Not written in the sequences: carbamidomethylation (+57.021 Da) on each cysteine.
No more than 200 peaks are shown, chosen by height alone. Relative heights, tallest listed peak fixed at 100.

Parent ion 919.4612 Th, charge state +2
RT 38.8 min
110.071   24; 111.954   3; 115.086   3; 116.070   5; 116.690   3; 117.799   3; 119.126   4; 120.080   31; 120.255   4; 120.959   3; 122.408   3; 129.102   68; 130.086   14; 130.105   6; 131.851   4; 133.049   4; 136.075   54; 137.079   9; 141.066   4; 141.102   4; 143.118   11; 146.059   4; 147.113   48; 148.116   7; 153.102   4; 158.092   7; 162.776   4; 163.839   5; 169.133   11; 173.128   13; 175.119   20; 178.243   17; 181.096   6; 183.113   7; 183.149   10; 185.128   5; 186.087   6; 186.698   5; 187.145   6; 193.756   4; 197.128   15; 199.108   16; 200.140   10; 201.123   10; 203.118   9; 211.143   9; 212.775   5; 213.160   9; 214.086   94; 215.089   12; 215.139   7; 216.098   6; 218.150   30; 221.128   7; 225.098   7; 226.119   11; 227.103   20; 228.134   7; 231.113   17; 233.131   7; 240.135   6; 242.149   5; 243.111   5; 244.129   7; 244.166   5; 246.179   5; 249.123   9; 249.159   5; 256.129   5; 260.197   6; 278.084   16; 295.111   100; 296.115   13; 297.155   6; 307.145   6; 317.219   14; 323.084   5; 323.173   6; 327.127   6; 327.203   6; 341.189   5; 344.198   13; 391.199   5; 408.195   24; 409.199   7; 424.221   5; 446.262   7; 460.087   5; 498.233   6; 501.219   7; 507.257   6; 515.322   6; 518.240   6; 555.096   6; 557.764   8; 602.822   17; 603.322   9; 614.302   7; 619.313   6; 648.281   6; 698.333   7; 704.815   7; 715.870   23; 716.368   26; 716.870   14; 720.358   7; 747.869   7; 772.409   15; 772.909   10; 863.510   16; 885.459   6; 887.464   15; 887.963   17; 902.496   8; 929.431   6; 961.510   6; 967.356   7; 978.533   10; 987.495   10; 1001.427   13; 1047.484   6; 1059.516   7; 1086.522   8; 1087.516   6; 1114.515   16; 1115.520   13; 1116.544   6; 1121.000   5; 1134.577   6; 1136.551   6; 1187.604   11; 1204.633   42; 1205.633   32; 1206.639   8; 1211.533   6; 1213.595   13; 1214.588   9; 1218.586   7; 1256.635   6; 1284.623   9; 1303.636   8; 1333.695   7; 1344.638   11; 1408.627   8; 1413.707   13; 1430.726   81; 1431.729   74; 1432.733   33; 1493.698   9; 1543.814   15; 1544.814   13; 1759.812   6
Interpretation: FM(+15.99)LPEPEDRYNIVAK, probability 0.99
Chemical formula: C83H128N20O25S | Mass error: -0.1 ppm | Explained intensity: 57% | Bonds covered: 9 of 14 | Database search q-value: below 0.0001 | Source protein: Phosphoribosylformylglycinamidine synthase (purL, A0A2G8IAN7) | Position in protein: 1162-1176 | Protein's organism: Prevotella intermedia | Neutral mass: 1836.908 Da
Peak assignments: 295.111 [b2]; 1430.726 [y12]; 1431.729 [y12 M+1]; 129.102 [y1-H2O]; 136.075 [imm(Y)]; 147.113 [y1]; 1204.633 [y10]; 1432.733 [y12 M+2]; 1205.633 [y10 M+1]; 120.080 [imm(F)]; 218.150 [y2]; 716.368 [y12^2+ M+1]; 408.195 [b3]; 715.870 [y12^2+]; 227.103 [internal-PE]; 602.822 [y10^2+]; 231.113 [b2-CH4SO]; 887.963 [p-CH4SO^2+ M+1]; 199.108 [internal-PE-CO]; 863.510 [y7]; 1543.814 [y13]; 887.464 [p-CH4SO^2+]; 772.409 [y13^2+]; 716.870 [y12^2+ M+2]; 317.219 [y3]; 130.086 [y1-NH3]; 1544.814 [y13 M+1]; 1413.707 [y12-NH3]; 344.198 [b3-CH4SO]; 296.115 [b2 M+1]; 1187.604 [y10-NH3]; 201.123 [y2-NH3]; 200.140 [y2-H2O]; 978.533 [y8]; 183.149 [internal-LP-CO]; 772.909 [y13^2+ M+1]; 211.143 [internal-LP]; 213.160 [internal-IV]; 603.322 [y10^2+ M+1]; 137.079 [imm(Y) M+1]; 1206.639 [y10 M+2]; 1408.627 [b11]; 409.199 [b3 M+1]; 228.134 [internal-NI]; 704.815 [b11^2+]; 148.116 [y1 M+1]; 961.510 [y8-NH3]; 327.203 [internal-NIV]; 130.105 [y1-H2O M+1]; 498.233 [internal-PEDR]; 391.199 [internal-YNI]

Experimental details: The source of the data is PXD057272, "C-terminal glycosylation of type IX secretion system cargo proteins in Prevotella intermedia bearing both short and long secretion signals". Sample organism: Prevotella intermedia ATCC 25611 = DSM 20706. Sample details: strain: ATCC 25611; medium: brain-heart infusion and tryptic soy broth with hemin, vitamin K and cysteine; time: 24 h growth. The peptides come from proteins digested with trypsin. Acquisition was done on Orbitrap Fusion Lumos.